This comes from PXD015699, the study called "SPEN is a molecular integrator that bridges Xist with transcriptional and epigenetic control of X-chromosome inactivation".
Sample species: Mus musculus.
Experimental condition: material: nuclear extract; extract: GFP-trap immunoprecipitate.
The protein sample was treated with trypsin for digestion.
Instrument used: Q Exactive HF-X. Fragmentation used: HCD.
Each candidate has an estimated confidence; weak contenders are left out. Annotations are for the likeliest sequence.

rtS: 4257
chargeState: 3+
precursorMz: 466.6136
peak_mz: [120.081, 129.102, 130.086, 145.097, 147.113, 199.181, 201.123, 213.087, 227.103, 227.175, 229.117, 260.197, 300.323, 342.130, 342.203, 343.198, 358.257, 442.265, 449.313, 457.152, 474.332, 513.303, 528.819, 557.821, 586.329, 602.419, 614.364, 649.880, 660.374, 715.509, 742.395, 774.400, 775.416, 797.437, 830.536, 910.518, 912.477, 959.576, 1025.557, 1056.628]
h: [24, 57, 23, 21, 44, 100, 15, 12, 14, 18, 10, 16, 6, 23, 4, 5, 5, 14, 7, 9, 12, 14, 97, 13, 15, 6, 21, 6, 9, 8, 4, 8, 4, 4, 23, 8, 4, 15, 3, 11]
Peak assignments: y(1) +K (147.113) | y(2) +L (260.197) | y(4) +TL (474.332) | y(5) +K (602.419) | y(6) +L (715.509) | y(6)^2+ (358.257) | y(7) +D (830.536) | y(8) +E (959.576) | y(9) +P (1056.628) | y(9)^2+ (528.819) | y(10)^2+ +D (586.329) | b(2) +II (227.175) | b(3) +D (342.203) | b(9) (1025.557) | y(1)-H2O (129.102) | y(1)-NH3 (130.086) | a(2) (199.181) | int. ID-CO (201.123) | int. DP (213.087) | int. PE (227.103) | int. ID (229.117) | int. DPE (342.130)
Proposed sequence: IIDPEDLKTLLK
Est. probability: 99%
Theoretical neutral mass: 1396.8177 Da
Error: +0.9 ppm
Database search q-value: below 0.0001
Source protein: Bromodomain adjacent to zinc finger domain protein 2B (Baz2b, A2AUY4)
Protein positions: 1641-1652
Observed mass: 1396.819 Da
Order not shown by the fragments: none